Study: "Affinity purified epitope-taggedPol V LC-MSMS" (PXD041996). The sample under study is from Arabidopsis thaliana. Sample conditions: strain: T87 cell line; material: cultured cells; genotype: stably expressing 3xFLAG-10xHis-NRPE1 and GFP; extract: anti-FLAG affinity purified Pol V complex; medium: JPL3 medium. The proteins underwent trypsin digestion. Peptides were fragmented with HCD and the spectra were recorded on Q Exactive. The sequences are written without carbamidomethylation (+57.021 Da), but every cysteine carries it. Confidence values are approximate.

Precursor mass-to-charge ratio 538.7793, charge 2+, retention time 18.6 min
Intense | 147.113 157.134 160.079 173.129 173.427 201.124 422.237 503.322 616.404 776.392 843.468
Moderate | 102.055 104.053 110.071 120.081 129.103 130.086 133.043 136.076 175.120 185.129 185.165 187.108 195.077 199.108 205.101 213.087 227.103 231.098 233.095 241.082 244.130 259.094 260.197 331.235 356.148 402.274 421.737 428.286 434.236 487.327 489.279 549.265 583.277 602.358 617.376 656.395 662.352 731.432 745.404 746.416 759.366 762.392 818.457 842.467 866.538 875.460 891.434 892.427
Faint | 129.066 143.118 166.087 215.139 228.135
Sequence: EESDLTAALK [99%]
PTMs: none; Precursor error: +4.0 ppm; Neutral mass: 1075.544 Da
Peaks accounted for:
102.055 → a1
129.103 → y1-H2O
130.086 → y1-NH3
147.113 → y1
231.098 → a2
241.082 → b2-H2O
244.130 → TAA internal
259.094 → b2
260.197 → y2
331.235 → y3
402.274 → y4
503.322 → y5
616.404 → y6
731.432 → y7
818.457 → y8